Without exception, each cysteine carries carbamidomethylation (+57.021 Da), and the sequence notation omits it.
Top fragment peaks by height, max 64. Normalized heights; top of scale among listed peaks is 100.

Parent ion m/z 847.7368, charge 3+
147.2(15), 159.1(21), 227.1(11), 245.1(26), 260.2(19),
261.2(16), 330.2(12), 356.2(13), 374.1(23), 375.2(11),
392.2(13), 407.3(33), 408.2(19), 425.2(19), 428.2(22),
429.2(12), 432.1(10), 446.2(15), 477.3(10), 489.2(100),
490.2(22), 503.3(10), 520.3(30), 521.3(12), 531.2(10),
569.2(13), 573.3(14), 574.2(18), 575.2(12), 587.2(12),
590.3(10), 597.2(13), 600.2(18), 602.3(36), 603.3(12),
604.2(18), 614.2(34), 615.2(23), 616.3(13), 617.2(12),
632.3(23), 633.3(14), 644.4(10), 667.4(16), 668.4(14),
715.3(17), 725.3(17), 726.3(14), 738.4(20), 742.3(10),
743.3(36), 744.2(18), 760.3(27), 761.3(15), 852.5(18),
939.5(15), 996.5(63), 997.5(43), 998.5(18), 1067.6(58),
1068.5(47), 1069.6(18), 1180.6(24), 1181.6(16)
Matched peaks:
mz,ion
147.2,y1
260.2,y2
407.3,y3
520.3,y4
667.4,y5
738.4,y6
852.5,y7
939.5,y8
996.5,y9
1067.6,y10
1180.6,y11
245.1,b2
446.2,b4
632.3,b5
760.3,b6
227.1,b2-H2O
428.2,b4-H2O
614.2,b5-H2O
742.3,b6-H2O
743.3,b6-NH3
604.2,a5
159.1,imm. W
521.3,y4 isotope
744.2,b6-NH3 isotope
761.3,b6 isotope
997.5,y9 isotope
1068.5,y10 isotope
1181.6,y11 isotope
Proposed peptide: EDSNWQPM[+15.9949]EDLLAGSNAFLFLK - 0.99
Calculated mass: 2540.1893 Da; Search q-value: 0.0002; Protein: Large ribosomal subunit protein uL10 (rplJ, Q119S8); Taxon: Trichodesmium erythraeum; Order taken from the database: E1-D2, S3-N4, P7-L11

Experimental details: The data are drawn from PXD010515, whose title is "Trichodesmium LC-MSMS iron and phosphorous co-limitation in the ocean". Sampled organism(s): Trichodesmium erythraeum IMS101. Proteins were cut into peptides with trypsin. The measurements were made on Orbitrap Fusion. Fragments were measured at unit resolution, so match them within 0.5 m/z.